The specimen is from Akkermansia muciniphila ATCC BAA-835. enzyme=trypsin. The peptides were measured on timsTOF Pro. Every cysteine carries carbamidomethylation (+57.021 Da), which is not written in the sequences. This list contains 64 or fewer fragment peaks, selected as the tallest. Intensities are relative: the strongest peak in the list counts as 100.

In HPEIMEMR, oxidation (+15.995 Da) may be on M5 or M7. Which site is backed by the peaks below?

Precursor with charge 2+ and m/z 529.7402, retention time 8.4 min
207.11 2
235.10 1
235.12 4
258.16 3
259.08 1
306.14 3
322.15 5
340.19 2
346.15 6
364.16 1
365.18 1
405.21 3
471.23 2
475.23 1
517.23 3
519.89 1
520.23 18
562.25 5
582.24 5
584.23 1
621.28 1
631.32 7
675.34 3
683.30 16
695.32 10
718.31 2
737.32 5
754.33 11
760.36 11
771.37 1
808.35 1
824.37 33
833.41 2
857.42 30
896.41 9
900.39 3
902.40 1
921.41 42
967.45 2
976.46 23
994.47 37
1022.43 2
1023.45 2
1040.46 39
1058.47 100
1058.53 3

The position is M7, as in HPEIMEM(+15.99)R. Checked against y2 at 322.15 and b6 at 737.32: M7 fits, no fit for M5.

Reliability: secure, 99%
Matched peaks: 1058.47 is precursor; 921.41 is y7; 824.37 is y6; 857.42 is y7-CH4SO; 760.36 is y6-CH4SO; 695.32 is y5; 631.32 is y5-CH4SO; 346.15 is b3-H2O; 737.32 is b6; 322.15 is y2; 582.24 is y4; 235.12 is b2; 340.19 is int(PEI); 364.16 is b3